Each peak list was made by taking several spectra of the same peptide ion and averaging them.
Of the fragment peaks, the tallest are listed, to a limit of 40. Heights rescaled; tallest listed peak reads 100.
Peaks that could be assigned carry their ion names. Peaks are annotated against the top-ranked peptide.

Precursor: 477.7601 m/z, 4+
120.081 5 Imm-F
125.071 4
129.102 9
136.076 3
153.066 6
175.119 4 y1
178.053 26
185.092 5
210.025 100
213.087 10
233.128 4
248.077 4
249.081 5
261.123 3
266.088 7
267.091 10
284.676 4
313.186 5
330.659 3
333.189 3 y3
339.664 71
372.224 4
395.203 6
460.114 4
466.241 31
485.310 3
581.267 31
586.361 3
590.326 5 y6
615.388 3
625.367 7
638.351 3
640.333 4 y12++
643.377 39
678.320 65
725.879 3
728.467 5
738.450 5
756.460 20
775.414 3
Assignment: TIASKAGDEGKLFGSIGTR
ID confidence: toss-up

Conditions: Taxonomy: Escherichia coli. MS/MS fragmentation: HCD.